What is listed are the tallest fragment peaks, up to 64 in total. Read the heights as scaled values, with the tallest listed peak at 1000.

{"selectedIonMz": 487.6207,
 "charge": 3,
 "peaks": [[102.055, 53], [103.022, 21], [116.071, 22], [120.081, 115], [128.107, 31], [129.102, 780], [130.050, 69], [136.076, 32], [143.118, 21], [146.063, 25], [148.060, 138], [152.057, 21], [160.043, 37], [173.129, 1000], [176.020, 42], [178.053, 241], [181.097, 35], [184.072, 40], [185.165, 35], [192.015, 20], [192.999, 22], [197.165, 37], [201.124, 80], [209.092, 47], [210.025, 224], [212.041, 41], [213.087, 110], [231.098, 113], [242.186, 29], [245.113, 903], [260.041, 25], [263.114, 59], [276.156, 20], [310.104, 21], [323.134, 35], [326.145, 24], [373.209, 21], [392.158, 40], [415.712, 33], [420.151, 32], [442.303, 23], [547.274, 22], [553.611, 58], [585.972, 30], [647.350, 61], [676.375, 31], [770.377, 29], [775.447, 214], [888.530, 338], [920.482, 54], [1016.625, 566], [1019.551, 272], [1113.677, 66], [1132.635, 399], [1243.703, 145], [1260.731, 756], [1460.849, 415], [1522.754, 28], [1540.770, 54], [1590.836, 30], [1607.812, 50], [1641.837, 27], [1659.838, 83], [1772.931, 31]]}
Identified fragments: y1 +E (148.06), y2 +P (245.11), y3 +K (373.21), y7 (920.48), y8 +V (1019.55), y9 +I (1132.64), y10 +K (1260.73), b2 +SI (201.12), b4 +KI (442.30), y1-18 (130.05), y10-17 (1243.70), a2 (173.13), parent (1460.85), int IK (242.19), Imm-E (102.06), Imm-Y (136.08)
Shortlist: {"SIKIVYRDLKPE": "high, 99%"}
Calculated monoisotopic mass: 1459.8399 Da
Precursor mass error: +0.3 ppm
Bonds covered: 7 of 11
From protein: Serine/threonine-protein kinase Sgk3 (SGK3, Q96BR1)
Residues: 279-290
Neutral mass: 1459.840 Da
Cleavage: one end was not made by the enzyme

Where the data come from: Sample origin: Homo sapiens. The peptides result from digestion with Glu-C. Tandem mass spectra were obtained on Q Exactive. Fragment peaks have been charge-reduced to 1+ wherever their charge could be determined.